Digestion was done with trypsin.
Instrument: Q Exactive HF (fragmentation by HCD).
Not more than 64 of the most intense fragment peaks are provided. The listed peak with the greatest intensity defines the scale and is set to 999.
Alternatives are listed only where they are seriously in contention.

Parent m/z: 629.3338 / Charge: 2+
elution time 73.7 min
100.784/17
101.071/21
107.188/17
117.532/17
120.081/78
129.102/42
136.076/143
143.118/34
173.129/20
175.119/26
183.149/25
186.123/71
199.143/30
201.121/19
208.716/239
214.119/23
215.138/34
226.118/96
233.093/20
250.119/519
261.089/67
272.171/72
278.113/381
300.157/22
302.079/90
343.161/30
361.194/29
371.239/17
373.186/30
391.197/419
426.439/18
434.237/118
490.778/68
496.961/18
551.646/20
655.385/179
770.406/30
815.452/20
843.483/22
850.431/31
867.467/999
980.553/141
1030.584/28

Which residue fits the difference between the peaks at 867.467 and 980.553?
The gap comes to 113.086. The residue that fits is leucine or isoleucine (L/I), residue mass 113.084.

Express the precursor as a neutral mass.
Evaluating 2 × (m/z − 1.00728) gives 1256.653 Da.

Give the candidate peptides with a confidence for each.
NYLPDGNLVPR (prob. 99%)

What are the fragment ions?
y1 175.119; y2 272.171; y3 371.239; y6 655.385; y8 867.467; y8++ 434.237; y9 980.553; y9++ 490.778; b2 278.113; b3 391.197; y8-NH3 850.431; b2-NH3 261.089; b3-H2O 373.186; a2 250.119; imm(Y) 136.076

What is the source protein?
5-oxoprolinase subunit A (pxpA, A0A3S6QLZ0, Liquorilactobacillus hordei), residues 168 to 178.

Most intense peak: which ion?
That's y8 at m/z 867.467, in other words the last 8 residues (PDGNLVPR), charge 1+.